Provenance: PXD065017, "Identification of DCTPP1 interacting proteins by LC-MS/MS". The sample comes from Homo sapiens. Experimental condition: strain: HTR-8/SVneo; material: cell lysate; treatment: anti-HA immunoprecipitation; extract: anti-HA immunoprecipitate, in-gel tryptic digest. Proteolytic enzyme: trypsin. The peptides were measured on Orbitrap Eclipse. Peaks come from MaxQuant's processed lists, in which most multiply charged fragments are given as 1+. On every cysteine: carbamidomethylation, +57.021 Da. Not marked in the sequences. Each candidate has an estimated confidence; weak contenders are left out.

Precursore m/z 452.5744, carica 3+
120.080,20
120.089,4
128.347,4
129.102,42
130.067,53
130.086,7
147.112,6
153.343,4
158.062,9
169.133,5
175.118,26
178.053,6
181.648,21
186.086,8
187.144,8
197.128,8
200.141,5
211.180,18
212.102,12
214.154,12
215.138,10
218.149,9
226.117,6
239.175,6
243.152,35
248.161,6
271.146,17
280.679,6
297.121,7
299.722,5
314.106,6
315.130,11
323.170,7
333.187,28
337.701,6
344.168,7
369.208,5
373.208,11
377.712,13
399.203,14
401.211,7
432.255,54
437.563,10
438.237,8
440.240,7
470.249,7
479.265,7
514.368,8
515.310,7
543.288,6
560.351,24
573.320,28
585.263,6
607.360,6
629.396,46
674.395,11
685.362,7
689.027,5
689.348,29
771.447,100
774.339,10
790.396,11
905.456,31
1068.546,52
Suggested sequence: (+26.02)-MLQADPNKVSAR
Confidence in the match: good
Runners-up: none
Monoisotopic mass: 1354.7027 Da; Precursor mass error: -1.0 ppm; Matched intensity: 51%; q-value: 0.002; From protein: RNA-splicing ligase RtcB homolog (RTCB, Q9Y3I0); Position in protein: 199-210; Residues whose order the peaks leave open: S10-A11
Peak assignments:
175.118  y1+
333.187  y3+
432.255  y4+
560.351  y5+
280.679  y5++
674.395  y6+
337.701  y6++
771.447  y7+
479.265  y9++
543.288  y10++
158.062  b1+
271.146  b2+
399.203  b3+
470.249  b4+
585.263  b5+
377.712  y7-NH3++
1068.546  y10-NH3+
130.067  a1+
243.152  a2+
212.102  PN internal
315.130  QAD internal